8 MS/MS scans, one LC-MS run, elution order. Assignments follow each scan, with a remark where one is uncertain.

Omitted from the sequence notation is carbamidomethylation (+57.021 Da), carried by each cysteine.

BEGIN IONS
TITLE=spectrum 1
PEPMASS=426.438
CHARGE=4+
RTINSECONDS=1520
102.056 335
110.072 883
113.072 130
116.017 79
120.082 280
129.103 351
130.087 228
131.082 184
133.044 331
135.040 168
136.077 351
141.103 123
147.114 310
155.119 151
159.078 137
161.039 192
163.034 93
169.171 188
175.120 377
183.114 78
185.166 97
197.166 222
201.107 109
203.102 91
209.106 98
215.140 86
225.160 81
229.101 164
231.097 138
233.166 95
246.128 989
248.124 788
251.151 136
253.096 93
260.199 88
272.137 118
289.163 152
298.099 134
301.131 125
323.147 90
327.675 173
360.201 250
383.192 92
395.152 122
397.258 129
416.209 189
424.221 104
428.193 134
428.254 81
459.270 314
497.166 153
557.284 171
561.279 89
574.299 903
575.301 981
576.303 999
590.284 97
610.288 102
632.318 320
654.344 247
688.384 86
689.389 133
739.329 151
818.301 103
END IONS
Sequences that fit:
1. TGTYHDEDEPCHLK at M+1 90%
Fragment ions:
102.056: Imm-E
110.072: Imm-H
129.103: y1-H2O
130.087: y1-NH3
131.082: a2
133.044: Imm-C(cam)
136.077: Imm-Y
147.114: y1
159.078: b2
260.199: y2
327.675: y5^2+
383.192: y6-H2O^2+
397.258: y3
557.284: y4
654.344: y5

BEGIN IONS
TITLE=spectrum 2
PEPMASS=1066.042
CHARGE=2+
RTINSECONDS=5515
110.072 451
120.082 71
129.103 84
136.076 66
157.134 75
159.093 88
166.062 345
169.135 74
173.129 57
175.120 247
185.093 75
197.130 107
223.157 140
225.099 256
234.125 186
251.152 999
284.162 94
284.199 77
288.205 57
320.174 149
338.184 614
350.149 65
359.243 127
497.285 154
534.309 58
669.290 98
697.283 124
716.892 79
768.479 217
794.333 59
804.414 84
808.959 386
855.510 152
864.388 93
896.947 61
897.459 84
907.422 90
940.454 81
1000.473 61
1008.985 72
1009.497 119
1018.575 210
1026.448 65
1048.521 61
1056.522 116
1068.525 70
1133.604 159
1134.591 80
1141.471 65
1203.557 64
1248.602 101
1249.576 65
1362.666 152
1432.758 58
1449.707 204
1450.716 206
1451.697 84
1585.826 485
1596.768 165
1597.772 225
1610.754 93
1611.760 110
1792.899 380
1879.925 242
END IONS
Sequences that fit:
1. IHSPVFSNDDYSPQAIAIR at M+1 99%
Fragment ions:
110.072: Imm-H
120.082: Imm-F
136.076: Imm-Y
169.135: PV-CO internal
175.120: y1
185.093: SP internal
197.130: PV internal
223.157: a2
225.099: HS internal
251.152: b2
284.162: SPV internal
288.205: y2
320.174: b3-H2O
338.184: b3
359.243: y3
534.309: b5
768.479: y7
855.510: y8
896.947: y16^2+
940.454: y17^2+
1000.473: y18-NH3^2+
1008.985: y18^2+
1018.575: y9
1056.522: prec-H2O^2+
1133.604: y10
1362.666: y12
1449.707: y13
1450.716: y13 13C
1596.768: y14
1597.772: y14 13C
1792.899: y16
1879.925: y17

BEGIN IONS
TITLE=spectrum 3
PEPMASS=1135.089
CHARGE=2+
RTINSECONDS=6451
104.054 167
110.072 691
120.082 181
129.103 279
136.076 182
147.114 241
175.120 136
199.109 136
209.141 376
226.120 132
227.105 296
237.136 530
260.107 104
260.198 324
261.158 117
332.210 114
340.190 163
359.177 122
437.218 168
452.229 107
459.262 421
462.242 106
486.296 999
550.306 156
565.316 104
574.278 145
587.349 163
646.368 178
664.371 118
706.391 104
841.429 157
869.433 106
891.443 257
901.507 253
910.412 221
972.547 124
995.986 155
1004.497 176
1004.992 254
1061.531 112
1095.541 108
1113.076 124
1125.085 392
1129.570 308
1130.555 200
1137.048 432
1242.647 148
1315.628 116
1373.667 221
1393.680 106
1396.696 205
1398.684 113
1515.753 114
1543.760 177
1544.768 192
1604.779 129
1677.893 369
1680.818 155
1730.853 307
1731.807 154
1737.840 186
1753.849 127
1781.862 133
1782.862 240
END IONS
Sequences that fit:
1. YPNRPISYYLEFHTPELK at M+2 75%
Fragment ions:
110.072: Imm-H
120.082: Imm-F
129.103: y1-H2O
136.076: Imm-Y
147.114: y1
260.198: y2
340.190: PEL internal
486.296: y4
587.349: y5
706.391: y6-H2O
891.443: b14^2+
995.986: b16-NH3^2+
1004.497: b16^2+
1004.992: b16^2+ 13C
1125.085: prec-H2O^2+
1396.696: b11
1543.760: b12
1544.768: b12 13C
1680.818: b13
1781.862: b14
1782.862: b14 13C

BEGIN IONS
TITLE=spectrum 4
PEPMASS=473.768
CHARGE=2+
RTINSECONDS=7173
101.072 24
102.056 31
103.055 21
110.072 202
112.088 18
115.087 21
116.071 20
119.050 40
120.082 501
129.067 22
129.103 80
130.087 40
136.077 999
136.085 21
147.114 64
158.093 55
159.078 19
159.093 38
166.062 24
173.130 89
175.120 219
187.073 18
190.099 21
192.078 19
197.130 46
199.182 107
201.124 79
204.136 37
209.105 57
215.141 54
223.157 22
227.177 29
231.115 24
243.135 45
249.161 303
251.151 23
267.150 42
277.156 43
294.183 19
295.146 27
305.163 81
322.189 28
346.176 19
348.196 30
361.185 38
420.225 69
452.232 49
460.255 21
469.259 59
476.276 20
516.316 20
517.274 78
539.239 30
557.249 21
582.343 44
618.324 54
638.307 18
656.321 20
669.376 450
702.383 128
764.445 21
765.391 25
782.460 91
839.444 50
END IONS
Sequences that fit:
1. YLSLFFR at M+1 99%
Fragment ions:
112.088: Imm-R-NH3
120.082: Imm-F
136.077: Imm-Y
158.093: y1-NH3
173.130: LS-CO internal
175.120: y1
201.124: LS internal
249.161: a2
267.150: FF-CO internal
277.156: b2
295.146: FF internal
305.163: y2-NH3
322.189: y2
346.176: b3-H2O
348.196: SLF internal
452.232: y3-NH3
469.259: y3
582.343: y4
669.376: y5
764.445: y6-H2O
782.460: y6

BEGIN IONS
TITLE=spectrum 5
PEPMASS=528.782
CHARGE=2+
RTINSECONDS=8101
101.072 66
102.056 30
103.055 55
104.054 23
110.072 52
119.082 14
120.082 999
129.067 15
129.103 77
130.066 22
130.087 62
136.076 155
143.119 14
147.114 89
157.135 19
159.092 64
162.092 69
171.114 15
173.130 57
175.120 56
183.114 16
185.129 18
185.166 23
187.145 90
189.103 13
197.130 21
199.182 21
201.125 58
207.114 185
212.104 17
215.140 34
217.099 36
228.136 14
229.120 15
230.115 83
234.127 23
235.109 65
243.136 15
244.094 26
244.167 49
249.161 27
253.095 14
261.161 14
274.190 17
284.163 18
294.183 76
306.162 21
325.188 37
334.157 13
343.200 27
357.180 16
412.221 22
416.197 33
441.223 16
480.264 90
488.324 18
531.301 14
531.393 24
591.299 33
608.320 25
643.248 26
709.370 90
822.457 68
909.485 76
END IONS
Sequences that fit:
1. FSLTQWFK 99%
Fragment ions:
101.072: Imm-Q
120.082: Imm-F
129.103: y1-H2O
130.087: y1-NH3
147.114: y1
159.092: Imm-W
173.130: SL-CO internal
183.114: SL-H2O internal
187.145: LT-CO internal
197.130: LT-H2O internal
201.125: SL internal
207.114: a2
212.104: TQ-H2O internal
215.140: LT internal
217.099: b2-H2O
230.115: TQ internal
235.109: b2
294.183: y2
306.162: WF-CO internal
325.188: LTQ-H2O internal
334.157: WF internal
343.200: LTQ internal
416.197: TQW internal
480.264: y3
591.299: y4-NH3
608.320: y4
709.370: y5
822.457: y6
909.485: y7

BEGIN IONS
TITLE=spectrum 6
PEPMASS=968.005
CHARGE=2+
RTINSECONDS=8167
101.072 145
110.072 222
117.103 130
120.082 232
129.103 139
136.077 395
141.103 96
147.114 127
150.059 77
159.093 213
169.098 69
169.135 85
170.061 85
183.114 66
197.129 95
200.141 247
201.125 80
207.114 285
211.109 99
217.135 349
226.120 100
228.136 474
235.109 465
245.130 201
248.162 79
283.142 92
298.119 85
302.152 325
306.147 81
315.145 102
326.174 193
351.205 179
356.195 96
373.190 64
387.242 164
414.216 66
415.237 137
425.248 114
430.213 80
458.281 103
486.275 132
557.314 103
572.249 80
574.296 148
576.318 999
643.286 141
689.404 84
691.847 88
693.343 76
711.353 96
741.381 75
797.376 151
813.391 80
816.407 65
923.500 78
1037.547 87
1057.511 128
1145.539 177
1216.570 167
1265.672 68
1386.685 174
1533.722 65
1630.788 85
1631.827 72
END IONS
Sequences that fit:
1. VQWQQNLNSFIPQGFK at M+1 85%
2. VQWQQN[Deamidated]LNSFIPQGFK 15%
Deamidation and a 13C precursor both add about 1 Da.
Fragment ions (top candidate):
101.072: Imm-Q
120.082: Imm-F
129.103: y1-H2O
147.114: y1
159.093: Imm-W
200.141: a2
211.109: b2-NH3
228.136: b2
283.142: PQG internal
351.205: y3
356.195: QNL internal
414.216: b3
430.213: PQGF internal
486.275: FIPQ internal
576.318: y5
689.404: y6
923.500: y8
1037.547: y9

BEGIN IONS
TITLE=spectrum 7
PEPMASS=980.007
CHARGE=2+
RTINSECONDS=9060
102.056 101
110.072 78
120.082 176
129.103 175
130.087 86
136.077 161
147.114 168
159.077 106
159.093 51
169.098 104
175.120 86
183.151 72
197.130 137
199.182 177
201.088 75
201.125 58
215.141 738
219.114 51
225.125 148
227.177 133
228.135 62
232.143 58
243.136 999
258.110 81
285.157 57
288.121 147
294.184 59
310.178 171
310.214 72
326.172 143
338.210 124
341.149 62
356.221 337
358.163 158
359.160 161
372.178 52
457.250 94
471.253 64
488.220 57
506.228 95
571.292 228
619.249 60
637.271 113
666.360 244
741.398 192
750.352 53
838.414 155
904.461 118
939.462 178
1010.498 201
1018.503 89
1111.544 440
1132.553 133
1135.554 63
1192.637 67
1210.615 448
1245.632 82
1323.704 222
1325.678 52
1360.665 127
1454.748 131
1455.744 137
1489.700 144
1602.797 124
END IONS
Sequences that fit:
1. ELILEDLNNYGINFYK at M+1 99%
Fragment ions:
102.056: a1
120.082: Imm-F
129.103: y1-H2O
130.087: y1-NH3
136.077: Imm-Y
147.114: y1
199.182: LI-CO internal
215.141: a2
225.125: b2-H2O
227.177: LI internal
228.135: LN internal
243.136: b2
285.157: GIN internal
310.178: y2
338.210: b3-H2O
356.221: b3
358.163: LED internal
457.250: y3
571.292: y4
741.398: y6
904.461: y7
1018.503: y8
1132.553: y9
1245.632: y10
1360.665: y11
1489.700: y12
1602.797: y13

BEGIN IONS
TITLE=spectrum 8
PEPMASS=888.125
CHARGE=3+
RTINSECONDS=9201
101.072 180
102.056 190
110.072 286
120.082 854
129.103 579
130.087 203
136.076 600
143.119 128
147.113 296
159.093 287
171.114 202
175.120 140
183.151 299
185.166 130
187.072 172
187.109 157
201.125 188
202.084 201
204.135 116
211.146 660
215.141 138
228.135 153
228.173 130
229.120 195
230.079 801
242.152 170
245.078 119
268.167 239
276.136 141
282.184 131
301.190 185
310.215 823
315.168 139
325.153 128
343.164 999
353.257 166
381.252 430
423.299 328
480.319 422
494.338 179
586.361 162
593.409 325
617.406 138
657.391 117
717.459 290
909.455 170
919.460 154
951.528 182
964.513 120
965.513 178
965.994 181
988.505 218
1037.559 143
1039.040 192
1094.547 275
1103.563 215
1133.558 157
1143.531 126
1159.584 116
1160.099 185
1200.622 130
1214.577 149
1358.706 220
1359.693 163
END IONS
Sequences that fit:
1. NDLLQFLDETLSSEN[Deamidated]KHELSSLK at M+1 55%
2. NDLLQFLDETLSSENKHELSSLK at M+2 20%
3. NDLLQ[Deamidated]FLDETLSSENKHELSSLK at M+1 10%
Deamidation and a 13C precursor both add about 1 Da.
Fragment ions (top candidate):
101.072: Imm-Q
102.056: Imm-E
110.072: Imm-H
120.082: Imm-F
129.103: y1-H2O
130.087: y1-NH3
147.113: y1
202.084: a2
230.079: b2
315.168: a3
325.153: b3-H2O
343.164: b3
909.455: y16^2+
965.994: y17^2+
1094.547: y19-H2O^2+
1103.563: y19^2+
1160.099: y20^2+
1359.693: y12

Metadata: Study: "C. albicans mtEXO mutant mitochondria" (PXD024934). Sample from Candida albicans. The protease here was trypsin. Note that the data were acquired on LTQ Orbitrap Elite with HCD fragmentation.